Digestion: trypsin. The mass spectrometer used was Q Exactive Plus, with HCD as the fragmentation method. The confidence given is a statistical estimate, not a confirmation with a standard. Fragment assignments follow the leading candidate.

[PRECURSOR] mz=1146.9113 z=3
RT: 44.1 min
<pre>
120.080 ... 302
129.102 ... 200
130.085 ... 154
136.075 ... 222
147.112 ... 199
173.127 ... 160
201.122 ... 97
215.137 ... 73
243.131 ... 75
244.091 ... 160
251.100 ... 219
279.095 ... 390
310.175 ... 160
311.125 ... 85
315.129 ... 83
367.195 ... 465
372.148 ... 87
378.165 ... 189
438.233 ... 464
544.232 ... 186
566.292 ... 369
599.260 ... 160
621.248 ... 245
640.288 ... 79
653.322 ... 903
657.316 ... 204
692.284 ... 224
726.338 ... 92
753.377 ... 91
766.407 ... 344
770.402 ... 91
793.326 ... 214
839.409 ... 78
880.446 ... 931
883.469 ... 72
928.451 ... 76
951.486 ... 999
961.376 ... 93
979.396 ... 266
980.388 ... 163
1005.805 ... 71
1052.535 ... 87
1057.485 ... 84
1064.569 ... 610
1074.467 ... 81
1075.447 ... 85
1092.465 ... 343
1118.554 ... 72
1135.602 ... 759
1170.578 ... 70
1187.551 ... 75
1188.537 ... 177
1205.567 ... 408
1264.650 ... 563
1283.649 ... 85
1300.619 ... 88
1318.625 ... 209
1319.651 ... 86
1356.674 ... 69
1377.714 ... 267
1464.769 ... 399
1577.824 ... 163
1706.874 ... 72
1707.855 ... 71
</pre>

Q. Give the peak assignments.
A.
y1-H2O+: 129.10
y1-NH3+: 130.09
imm(Y): 136.08
y1+: 147.11
int IS-CO: 173.13
int IS: 201.12
int IT: 215.14
int EL: 243.13
int NE: 244.09
a2+: 251.10
b2+: 279.10
y2+: 310.18
int NEA: 315.13
y3+: 367.20
int NQE: 372.15
b3+: 378.17
y4+: 438.23
y5+: 566.29
b5+: 621.25
y6+: 653.32
b6+: 692.28
y7+: 766.41
b7+: 793.33
y8+: 880.45
y9+: 951.49
b9-H2O+: 961.38
b9+: 979.40
y20-NH3++: 1052.54
y10+: 1064.57
b10-H2O+: 1074.47
b10-NH3+: 1075.45
b10+: 1092.47
y11+: 1135.60
b11-H2O+: 1187.55
b11-NH3+: 1188.54
b11+: 1205.57
y12+: 1264.65
b12-H2O+: 1300.62
y13+: 1377.71
y14+: 1464.77
y15+: 1577.82
y16+: 1706.87

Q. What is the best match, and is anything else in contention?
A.
  DYVNEATGELIITANQEISLEALANLSQAGYK 99%